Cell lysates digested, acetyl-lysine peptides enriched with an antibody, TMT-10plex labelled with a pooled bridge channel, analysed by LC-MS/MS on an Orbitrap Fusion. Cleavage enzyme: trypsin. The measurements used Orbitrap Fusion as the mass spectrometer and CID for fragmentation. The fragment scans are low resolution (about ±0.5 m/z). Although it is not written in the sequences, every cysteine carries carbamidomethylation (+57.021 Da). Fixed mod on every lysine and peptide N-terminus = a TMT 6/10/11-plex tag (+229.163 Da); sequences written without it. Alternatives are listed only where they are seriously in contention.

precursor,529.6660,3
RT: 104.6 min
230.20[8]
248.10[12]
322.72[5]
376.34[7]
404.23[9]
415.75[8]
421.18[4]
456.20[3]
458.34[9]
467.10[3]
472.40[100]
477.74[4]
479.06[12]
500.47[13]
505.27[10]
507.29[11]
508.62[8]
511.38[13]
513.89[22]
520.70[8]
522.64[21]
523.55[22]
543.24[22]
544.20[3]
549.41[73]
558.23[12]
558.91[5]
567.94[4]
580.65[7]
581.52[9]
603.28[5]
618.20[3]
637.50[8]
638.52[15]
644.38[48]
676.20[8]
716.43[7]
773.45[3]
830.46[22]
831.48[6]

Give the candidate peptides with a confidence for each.
ILFIGGITAPTVR
ID confidence: 99%

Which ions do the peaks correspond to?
{"y4 or b7++": 472.40, "b9-H2O++": 549.41, "y6": 644.38, "b8-H2O++": 513.89, "b6": 830.46, "y5": 543.24, "b8++": 522.64, "b9++": 558.23, "b6++": 415.75, "b4": 716.43, "b6 13C": 831.48, "b3": 603.28, "y6++": 322.72, "y5 13C": 544.20, "b5": 773.45, "b2": 456.20}